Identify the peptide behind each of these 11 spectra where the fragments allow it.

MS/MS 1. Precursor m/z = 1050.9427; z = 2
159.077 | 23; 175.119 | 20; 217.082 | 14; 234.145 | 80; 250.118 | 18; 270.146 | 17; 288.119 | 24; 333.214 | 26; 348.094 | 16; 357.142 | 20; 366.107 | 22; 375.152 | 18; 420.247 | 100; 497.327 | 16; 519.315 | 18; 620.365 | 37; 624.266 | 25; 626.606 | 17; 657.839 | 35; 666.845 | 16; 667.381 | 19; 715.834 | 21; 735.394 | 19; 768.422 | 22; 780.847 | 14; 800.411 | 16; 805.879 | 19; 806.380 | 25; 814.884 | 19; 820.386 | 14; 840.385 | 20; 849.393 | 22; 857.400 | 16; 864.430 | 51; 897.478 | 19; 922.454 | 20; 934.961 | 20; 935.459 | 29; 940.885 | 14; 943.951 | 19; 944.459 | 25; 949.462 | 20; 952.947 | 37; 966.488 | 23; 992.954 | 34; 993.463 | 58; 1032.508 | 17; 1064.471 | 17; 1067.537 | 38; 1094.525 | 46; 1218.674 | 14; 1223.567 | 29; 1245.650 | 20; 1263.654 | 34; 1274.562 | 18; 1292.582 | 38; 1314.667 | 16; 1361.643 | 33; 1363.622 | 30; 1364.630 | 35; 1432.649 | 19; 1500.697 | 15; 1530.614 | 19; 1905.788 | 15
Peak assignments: y6 667.381 | y7 +T 768.422 | y8 +E 897.478 | y9 +S[+79.9663] 1064.471 | y12 +PVT 1361.643 | b2 +SA 159.077 | b3 +E 288.119 | b4 +S 375.152 | y9-98 966.488 | y10-98 1067.537 | y12-98 1263.654 | y13-98^2 715.834 | y15-98^2 814.884 | b4-18 357.142 | int PTS[+79.9663]-18 348.094 | int PTS[+79.9663] 366.107
Shortlist:
1) SAESPTS[+79.9663]PVTS[+79.9663]ETGSTFKK [95%]
Calculated monoisotopic mass: 2099.8701 Da; Matched intensity: 23%

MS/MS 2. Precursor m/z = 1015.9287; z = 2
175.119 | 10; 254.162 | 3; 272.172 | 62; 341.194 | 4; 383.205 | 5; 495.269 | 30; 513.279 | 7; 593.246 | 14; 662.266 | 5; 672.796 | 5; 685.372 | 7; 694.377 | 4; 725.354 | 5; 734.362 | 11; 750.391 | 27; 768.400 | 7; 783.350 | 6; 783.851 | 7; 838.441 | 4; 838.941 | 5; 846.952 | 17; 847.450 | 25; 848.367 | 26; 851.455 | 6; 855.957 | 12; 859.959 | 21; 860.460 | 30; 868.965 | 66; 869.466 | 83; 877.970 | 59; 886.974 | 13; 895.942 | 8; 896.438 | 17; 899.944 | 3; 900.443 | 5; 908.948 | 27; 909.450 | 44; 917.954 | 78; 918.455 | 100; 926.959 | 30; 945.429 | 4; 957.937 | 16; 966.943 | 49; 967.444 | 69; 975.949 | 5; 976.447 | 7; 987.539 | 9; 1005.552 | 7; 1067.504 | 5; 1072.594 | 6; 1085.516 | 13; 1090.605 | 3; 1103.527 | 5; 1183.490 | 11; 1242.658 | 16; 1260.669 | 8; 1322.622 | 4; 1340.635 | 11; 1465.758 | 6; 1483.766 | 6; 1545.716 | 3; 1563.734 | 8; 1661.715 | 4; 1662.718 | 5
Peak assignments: y1 +R 175.119 | y2 +P 272.172 | y5 +PGS[+79.9663] 593.246 | y10 1183.490 | y13^2 +PER 783.350 | b8 848.367 | b9 +P 945.429 | y2-18 254.162 | y3-98 341.194 | y5-98 495.269 | y6-98 662.266 | y10-98 1085.516 | y13-98^2 734.362 | b8-98 750.391 | b9-98 847.450 | b11-98 1072.594 | b13-98 1340.635 | b16-98 1661.715 | precursor-98^2 966.943 | int PER 383.205 | y13^2 M+1 783.851 | precursor-98^2 M+1 967.444 | b16-98 M+1 1662.718
Shortlist:
1) AGLGS[+79.9663]PERPPKTS[+79.9663]PGS[+79.9663]PR [98%]
Calculated monoisotopic mass: 2029.8425 Da; Matched intensity: 35%

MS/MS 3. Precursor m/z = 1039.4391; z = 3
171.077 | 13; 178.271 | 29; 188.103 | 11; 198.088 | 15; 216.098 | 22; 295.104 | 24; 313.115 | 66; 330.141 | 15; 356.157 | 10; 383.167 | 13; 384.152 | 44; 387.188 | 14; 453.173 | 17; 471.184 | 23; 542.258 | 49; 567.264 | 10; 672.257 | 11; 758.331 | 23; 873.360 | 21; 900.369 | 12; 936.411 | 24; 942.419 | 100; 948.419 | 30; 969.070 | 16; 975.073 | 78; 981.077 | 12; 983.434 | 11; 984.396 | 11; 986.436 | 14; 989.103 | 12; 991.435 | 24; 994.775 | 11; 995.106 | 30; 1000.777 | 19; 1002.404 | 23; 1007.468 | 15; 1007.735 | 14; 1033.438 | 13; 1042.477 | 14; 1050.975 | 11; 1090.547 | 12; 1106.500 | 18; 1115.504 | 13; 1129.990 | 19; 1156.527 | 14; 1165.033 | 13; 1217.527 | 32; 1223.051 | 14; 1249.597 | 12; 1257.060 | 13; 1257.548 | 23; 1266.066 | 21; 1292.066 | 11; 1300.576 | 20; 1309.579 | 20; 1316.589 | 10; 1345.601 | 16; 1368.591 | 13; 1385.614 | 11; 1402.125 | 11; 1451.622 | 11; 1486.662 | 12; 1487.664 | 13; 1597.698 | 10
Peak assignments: y4 542.258 | y6 +TD 758.331 | y7 +D 873.360 | y8 +E 1002.404 | y10 +SK 1217.527 | y11 +V 1316.589 | b2 +QS 216.098 | b3 +N 330.141 | y3-18 387.188 | y8-18 984.396 | y13-98 1486.662 | y18-98^2 1050.975 | y19-98^2 1115.504 | y20-98^2 1165.033 | y22-98^2 1266.066 | y23-98^2 1309.579 | y25-98^2 1402.125 | b2-18 198.088 | b3-17 313.115 | b4-18 383.167 | b4-17 384.152 | b5-17 471.184 | b7-18 672.257 | b9-18 900.369 | b13-18 1385.614 | a2 188.103 | precursor-18^3 1033.438 | y13-98 M+1 1487.664
Shortlist:
1) QSNASSDVEVEEKETS[+79.9663]VSKEDTDHEEK [90%]
2) QSNASSDVEVEEKET[+79.9663]SVSKEDTDHEEK [5%]
Too few site-determining ions to place the modification firmly.
Calculated monoisotopic mass: 3115.2990 Da; Matched intensity: 43%

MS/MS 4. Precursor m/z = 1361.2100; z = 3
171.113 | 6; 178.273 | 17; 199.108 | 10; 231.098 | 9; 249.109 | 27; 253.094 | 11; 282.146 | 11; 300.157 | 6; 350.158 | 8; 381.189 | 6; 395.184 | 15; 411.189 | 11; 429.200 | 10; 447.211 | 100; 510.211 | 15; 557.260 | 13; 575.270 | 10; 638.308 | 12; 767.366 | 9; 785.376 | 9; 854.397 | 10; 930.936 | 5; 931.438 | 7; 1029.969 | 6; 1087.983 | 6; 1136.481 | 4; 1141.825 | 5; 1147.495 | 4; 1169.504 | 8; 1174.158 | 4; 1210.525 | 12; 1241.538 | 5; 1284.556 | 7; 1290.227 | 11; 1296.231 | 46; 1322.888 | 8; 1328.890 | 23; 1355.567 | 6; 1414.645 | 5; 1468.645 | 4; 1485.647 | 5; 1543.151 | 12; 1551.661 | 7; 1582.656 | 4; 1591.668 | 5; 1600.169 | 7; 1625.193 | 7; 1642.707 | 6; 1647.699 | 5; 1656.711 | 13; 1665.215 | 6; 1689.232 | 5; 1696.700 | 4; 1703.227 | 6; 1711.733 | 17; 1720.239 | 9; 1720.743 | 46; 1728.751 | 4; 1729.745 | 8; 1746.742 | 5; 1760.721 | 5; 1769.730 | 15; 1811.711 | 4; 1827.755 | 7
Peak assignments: no ion series assigned
Shortlist: no reliable match

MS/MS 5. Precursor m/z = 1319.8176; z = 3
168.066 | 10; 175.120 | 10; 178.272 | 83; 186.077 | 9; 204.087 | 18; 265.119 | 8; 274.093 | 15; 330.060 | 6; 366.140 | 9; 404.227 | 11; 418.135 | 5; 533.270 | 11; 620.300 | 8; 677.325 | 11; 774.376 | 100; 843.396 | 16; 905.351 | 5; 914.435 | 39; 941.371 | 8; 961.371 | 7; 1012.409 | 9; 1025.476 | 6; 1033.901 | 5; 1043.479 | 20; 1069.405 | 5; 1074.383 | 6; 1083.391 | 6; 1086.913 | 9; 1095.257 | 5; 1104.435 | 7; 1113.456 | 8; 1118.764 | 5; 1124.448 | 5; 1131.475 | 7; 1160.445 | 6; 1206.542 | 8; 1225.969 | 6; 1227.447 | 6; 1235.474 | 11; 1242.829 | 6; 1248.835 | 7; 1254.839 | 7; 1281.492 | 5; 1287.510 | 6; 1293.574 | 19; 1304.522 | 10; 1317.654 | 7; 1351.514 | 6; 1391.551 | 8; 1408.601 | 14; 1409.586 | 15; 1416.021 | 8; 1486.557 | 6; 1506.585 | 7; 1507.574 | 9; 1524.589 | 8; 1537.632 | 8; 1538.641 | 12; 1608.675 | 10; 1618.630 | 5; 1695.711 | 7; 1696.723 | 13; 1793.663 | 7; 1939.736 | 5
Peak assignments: y1 +R 175.120 | y3 +TQ 404.227 | y4 +E 533.270 | y5 +S 620.300 | y6 +G 677.325 | y7 +P 774.376 | y8 +S[+79.9663] 941.371 | y9 +A 1012.409 | y11 +YE 1304.522 | y12 +S 1391.551 | y13 +D 1506.585 | y17^2 961.371 | b10 1131.475 | b13 +YDD 1524.589 | y8-98 843.396 | y9-98 914.435 | y10-98 1043.479 | y11-98 1206.542 | y11-17 1287.510 | y12-98 1293.574 | y13-98 1408.601 | y14-98 1537.632 | y15-98 1608.675 | y16-98 1695.711 | y22-98^2 1225.969 | b10-18 1113.456 | b13-17 1507.574 | b16-98^2 905.351 | b18-98^2 1033.901 | b18-17^2 1074.383 | a2 265.119 | y13-98 M+1 1409.586 | y14-98 M+1 1538.641 | y16-98 M+1 1696.723
Shortlist:
1) EYGSQEGKHDYDDS[+79.9663]SEEQSAEDSYEAS[+79.9663]PGSETQR [60%]
2) EYGSQEGKHDYDDSS[+79.9663]EEQSAEDSYEAS[+79.9663]PGSETQR [40%]
Too few site-determining ions to place the modification firmly.

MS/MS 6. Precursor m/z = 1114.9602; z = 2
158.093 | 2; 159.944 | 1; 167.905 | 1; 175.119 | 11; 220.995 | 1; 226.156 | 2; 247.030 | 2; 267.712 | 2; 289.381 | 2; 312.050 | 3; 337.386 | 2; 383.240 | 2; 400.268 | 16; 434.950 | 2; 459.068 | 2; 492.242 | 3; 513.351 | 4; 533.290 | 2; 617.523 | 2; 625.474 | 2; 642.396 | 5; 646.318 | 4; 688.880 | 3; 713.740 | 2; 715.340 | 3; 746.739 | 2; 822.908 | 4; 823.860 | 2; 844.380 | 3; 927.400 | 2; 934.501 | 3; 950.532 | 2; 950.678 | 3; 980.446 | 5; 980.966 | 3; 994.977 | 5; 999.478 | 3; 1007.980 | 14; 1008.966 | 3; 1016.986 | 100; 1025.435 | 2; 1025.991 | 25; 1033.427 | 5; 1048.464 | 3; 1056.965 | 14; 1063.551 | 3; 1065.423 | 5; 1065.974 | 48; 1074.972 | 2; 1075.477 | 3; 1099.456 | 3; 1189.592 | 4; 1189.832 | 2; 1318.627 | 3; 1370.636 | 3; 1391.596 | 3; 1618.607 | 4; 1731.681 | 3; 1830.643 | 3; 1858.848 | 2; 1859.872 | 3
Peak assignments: y1 +R 175.119 | y3 +PK 400.268 | y4 +I 513.351 | y5 +E 642.396 | y7 +YE 934.501 | y8 +E 1063.551 | b6 646.318 | y1-17 158.093 | y3-17 383.240 | y10-98 1189.592 | y11-98 1318.627 | b7-98 715.340 | b8-98 844.380 | b14-98 1618.607 | b15-98 1731.681 | precursor-98^2 1065.974
Shortlist:
1) TASETRS[+79.9663]EGS[+79.9663]EYEEIPKR [75%]
2) TAS[+79.9663]ETRSEGS[+79.9663]EYEEIPKR [10%]
3) T[+79.9663]ASETRSEGS[+79.9663]EYEEIPKR [10%]
Too few site-determining ions to place the modification firmly.

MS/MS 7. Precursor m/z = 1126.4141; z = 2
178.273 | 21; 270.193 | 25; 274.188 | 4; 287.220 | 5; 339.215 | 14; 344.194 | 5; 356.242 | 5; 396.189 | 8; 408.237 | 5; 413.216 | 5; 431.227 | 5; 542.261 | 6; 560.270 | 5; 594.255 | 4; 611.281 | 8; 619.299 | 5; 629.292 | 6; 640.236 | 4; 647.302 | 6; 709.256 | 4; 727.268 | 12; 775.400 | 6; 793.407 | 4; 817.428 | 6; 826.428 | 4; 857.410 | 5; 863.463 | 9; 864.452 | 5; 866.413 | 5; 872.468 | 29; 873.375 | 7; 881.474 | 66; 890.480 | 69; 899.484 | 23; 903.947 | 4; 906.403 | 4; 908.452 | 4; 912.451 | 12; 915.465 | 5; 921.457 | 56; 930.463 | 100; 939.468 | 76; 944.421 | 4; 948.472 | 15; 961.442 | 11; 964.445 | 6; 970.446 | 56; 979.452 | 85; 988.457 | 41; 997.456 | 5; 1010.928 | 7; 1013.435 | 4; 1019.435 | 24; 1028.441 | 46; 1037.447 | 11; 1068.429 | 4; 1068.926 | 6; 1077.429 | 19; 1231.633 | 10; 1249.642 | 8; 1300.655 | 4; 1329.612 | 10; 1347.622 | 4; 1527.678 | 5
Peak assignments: no ion series assigned
Shortlist: no peptide assigned

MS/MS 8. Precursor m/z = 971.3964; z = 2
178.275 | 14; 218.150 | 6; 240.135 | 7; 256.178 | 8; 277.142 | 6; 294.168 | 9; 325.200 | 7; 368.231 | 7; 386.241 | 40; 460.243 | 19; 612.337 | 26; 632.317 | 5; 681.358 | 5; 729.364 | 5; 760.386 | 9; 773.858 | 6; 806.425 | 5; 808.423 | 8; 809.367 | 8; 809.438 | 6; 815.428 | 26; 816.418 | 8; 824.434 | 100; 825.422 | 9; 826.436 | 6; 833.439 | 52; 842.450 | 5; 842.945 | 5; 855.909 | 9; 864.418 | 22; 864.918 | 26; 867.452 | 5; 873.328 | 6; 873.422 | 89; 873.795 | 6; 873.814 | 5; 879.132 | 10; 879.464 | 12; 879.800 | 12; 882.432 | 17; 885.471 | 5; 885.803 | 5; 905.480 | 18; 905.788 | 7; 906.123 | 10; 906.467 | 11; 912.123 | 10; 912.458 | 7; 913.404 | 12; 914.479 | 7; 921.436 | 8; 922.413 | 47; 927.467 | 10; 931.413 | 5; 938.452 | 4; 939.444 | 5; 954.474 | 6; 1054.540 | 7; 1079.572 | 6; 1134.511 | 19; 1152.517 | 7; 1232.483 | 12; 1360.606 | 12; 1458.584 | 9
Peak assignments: no ion series assigned
Shortlist: unknown

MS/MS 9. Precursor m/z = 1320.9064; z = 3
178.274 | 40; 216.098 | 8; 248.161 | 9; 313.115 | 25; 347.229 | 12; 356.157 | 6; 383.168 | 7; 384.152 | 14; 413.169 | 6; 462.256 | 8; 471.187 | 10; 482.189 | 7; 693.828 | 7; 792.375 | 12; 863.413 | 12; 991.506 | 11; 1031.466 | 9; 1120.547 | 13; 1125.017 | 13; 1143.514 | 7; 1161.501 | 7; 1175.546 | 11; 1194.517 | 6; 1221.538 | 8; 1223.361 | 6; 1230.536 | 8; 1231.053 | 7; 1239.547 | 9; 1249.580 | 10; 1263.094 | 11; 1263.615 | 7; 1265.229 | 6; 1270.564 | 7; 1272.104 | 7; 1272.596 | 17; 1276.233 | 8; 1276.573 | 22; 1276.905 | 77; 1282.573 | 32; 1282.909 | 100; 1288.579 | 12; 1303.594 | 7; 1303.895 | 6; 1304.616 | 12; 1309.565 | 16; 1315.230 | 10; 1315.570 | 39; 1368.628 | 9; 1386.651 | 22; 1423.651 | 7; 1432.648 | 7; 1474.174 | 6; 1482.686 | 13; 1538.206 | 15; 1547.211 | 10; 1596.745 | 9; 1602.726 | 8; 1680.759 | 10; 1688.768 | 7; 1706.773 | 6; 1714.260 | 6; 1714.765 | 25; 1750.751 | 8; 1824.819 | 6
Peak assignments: no ion series assigned
Shortlist: unknown

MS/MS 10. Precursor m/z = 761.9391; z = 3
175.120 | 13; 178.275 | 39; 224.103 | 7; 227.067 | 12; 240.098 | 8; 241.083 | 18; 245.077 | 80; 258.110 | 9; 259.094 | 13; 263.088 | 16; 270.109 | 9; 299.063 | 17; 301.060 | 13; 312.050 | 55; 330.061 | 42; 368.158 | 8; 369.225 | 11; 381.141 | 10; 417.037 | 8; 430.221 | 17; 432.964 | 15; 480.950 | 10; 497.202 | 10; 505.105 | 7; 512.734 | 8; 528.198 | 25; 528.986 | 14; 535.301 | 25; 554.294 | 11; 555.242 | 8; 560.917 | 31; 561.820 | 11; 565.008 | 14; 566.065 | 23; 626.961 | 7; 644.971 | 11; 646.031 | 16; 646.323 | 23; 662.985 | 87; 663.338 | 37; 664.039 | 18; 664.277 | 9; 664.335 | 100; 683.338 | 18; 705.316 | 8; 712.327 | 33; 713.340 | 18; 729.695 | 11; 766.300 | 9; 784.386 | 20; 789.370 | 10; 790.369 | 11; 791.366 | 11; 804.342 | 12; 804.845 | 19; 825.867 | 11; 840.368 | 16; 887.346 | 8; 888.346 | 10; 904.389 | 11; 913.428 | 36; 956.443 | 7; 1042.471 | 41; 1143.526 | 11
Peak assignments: no ion series assigned
Shortlist: not identified

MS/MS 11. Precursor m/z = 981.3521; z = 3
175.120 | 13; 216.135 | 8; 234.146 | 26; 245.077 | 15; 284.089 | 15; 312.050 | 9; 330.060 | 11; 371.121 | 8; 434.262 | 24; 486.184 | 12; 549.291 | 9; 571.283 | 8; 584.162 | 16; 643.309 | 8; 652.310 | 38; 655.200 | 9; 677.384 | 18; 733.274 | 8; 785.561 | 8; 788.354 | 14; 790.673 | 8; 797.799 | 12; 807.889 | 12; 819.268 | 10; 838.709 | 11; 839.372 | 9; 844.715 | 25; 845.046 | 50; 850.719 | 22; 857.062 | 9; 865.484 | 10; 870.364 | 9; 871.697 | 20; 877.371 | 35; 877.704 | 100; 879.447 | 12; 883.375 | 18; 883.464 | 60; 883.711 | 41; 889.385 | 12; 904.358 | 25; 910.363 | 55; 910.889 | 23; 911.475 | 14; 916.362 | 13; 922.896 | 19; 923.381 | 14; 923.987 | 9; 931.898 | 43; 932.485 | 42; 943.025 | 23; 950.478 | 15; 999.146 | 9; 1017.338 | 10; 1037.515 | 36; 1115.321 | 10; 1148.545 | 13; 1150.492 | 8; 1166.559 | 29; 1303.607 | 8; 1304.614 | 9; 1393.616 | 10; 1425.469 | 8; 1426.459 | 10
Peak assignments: y2 +SK 234.146 | y4 +SL 434.262 | y5 +D 549.291 | y6 +K 677.384 | y8 +SD 879.447 | y9 +A 950.478 | y10 +S 1037.515 | y11 +E 1166.559 | y12 +H 1303.607 | y12^2 652.310 | y2-18 216.135 | y9-18 932.485 | y11-18 1148.545 | y12-18^2 643.309 | y15-98^2 807.889 | y12 M+1 1304.614
Shortlist:
1) QRGS[+79.9663]ET[+79.9663]DT[+79.9663]DS[+79.9663]EIHESASDKDSLSK [99%]
Calculated monoisotopic mass: 2941.0342 Da; Matched intensity: 25%

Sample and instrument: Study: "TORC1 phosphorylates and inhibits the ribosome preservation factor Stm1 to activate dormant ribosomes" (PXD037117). Species listed for the study: Saccharomyces cerevisiae and Homo sapiens. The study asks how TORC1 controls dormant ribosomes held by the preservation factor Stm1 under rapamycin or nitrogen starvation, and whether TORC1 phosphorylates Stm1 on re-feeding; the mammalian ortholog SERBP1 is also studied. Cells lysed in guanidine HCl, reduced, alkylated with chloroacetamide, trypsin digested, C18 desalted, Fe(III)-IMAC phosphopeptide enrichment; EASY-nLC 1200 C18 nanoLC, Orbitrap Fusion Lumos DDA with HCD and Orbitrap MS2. Instrument used: Orbitrap Fusion Lumos.